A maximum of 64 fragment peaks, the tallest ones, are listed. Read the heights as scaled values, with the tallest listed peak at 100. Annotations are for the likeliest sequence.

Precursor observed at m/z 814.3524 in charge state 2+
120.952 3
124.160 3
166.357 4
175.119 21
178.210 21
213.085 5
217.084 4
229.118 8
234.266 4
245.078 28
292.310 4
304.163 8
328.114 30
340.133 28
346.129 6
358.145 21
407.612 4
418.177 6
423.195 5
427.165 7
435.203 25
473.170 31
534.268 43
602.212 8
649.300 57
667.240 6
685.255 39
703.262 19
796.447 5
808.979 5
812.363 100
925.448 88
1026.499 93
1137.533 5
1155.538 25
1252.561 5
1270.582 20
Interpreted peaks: {"y1 +R": 175.119, "y2 +E": 304.163, "y3 +M": 435.203, "y4 +V": 534.268, "y5 +D": 649.300, "y6 +Y": 812.363, "y7 +L": 925.448, "y8 +T": 1026.499, "y9 +E": 1155.538, "y10 +D": 1270.582, "b3 +C(pyrocam)TL": 358.145, "b4 +D": 473.170, "b5 +E": 602.212, "b6 +T": 703.262, "y3-NH3": 418.177, "y9-H2O": 1137.533, "y10-H2O": 1252.561, "b3-H2O": 340.133, "b6-H2O": 685.255, "int DE-CO": 217.084, "int LD": 229.118, "int DE": 245.078}
Best match: C(pyrocam)TLDETLYDVMER
Probability correct: 0.70

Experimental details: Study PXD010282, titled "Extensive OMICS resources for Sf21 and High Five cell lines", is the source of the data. Organisms in this study: Spodoptera frugiperda and Trichoplusia ni. Sample conditions: strain: High Five; material: cells; extract: tryptic peptides, high pH reversed-phase prefractionated; method: MaxQuant Andromeda peak list, HCD FTMS. Protease used: trypsin. Multiply charged fragments may be listed at their singly charged m/z, since the data were charge-deconvoluted.